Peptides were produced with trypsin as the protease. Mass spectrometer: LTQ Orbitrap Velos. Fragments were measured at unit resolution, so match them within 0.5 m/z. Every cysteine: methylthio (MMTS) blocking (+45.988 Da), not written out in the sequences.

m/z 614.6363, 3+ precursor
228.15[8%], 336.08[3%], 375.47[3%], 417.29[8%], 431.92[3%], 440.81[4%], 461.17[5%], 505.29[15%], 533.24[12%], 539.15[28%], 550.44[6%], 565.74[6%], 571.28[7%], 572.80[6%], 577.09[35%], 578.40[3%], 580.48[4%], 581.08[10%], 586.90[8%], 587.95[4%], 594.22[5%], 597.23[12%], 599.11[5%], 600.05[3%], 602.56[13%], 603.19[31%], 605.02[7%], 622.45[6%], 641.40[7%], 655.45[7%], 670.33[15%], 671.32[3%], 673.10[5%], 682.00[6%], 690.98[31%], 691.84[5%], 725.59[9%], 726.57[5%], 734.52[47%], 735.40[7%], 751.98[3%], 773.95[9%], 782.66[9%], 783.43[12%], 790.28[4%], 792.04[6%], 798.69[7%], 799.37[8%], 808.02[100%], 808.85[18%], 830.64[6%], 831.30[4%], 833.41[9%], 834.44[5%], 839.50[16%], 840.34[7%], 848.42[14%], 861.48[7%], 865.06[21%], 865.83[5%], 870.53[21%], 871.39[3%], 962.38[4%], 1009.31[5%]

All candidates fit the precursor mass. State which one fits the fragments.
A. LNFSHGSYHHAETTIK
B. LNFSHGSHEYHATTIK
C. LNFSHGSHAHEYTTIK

B fits best.

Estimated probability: 0.99
Annotated peaks: y5 (533.24), y6 (670.33), y7 (833.41), y7++ (417.29), y8 (962.38), y9++ (550.44), y11++ (622.45), y13++ (734.52), y14++ (808.02), y14+++ (539.15), y15++ (865.06), y15+++ (577.09), b2 (228.15), b5 (599.11), b8++ (440.81), b9 (1009.31), b9++ (505.29), b10++ (586.90), b11++ (655.45), b14++ (792.04), b15++ (848.42), b15-H2O++ (839.50), y12++ or b12++ (690.98), y14-NH3++ or y14-H2O++ (799.37), y6 iso1 (671.32), y7 iso1 (834.44)